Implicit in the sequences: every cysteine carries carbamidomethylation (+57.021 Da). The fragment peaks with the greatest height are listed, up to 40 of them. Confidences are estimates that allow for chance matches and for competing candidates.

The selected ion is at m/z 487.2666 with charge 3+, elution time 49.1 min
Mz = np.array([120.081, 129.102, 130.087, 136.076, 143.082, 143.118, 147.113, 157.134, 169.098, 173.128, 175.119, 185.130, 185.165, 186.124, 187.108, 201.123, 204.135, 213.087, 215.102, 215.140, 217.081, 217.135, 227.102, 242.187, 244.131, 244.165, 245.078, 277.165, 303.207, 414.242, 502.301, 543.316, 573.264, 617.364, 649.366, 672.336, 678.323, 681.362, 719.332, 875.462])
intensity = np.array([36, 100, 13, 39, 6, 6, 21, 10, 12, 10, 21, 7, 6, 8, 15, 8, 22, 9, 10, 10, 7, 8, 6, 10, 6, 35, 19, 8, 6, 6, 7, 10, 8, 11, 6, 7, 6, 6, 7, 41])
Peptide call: VDELKPEFQAVGK
Reliability: firm, 99%
Other possibilities: nothing close
PTMs: none; Elemental formula: C66H106N16O21; Precursor error: +4.2 ppm; Bond coverage: 7 of 12; Observed mass: 1458.778 Da; Stretches of unproven order: V1-D2, E3-K5, P6-E7, Q9-A10
Marked peaks: 120.081 = immonium F, 129.102 = y1-H2O, 130.087 = y1-NH3, 147.113 = y1, 186.124 = y2-H2O, 187.108 = a2, 204.135 = y2, 215.102 = b2, 303.207 = y3, 502.301 = y5, 573.264 = int(PEFQA), 649.366 = y6, 672.336 = int(PEFQAV), 875.462 = y8

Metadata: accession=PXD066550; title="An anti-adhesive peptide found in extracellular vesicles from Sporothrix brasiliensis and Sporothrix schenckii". organism=Sporothrix sp. Peptides were generated by digestion with trypsin. Instrument and fragmentation method: Orbitrap Exploris 480, HCD.